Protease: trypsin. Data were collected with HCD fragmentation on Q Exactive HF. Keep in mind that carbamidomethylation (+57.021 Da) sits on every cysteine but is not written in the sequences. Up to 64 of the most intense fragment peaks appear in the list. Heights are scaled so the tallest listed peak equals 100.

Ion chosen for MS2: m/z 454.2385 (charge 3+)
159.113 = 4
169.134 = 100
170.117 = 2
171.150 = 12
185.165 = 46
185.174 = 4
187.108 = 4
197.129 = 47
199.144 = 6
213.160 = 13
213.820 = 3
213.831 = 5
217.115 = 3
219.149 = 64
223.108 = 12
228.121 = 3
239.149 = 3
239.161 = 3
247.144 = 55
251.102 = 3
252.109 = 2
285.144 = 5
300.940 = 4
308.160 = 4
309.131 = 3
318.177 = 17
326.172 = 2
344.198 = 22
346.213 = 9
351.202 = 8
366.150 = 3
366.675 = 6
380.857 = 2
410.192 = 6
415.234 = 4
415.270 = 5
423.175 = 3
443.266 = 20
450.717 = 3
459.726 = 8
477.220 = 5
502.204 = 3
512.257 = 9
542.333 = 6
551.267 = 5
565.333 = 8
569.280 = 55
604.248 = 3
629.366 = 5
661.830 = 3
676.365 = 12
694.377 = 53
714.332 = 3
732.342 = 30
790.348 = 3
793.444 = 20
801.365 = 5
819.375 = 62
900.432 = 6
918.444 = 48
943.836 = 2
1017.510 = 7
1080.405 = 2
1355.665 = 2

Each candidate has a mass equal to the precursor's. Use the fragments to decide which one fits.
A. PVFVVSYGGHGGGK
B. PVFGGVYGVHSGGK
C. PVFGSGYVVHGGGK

A fits best.

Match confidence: 0.99
Marked peaks: y4 318.177 | y5(2+) 228.121 | y6 512.257 | y7 569.280 | y7(2+) 285.144 | y8 732.342 | y8(2+) 366.675 | y9 819.375 | y9(2+) 410.192 | y10 918.444 | y10(2+) 459.726 | y11 1017.510 | b2 197.129 | b3 344.198 | b4 443.266 | b5 542.333 | b6 629.366 | y2-NH3 187.108 | y9-H2O 801.365 | y10-H2O 900.432 | y10-H2O(2+) 450.717 | a2 169.134 | a4 415.270 | internal VV-CO 171.150 | internal VV 199.144 | internal VF-CO 219.149 | internal SY-CO 223.108 | internal VF 247.144 | internal SY 251.102 | internal GGH 252.109 | internal GGHG 309.131 | internal VFV 346.213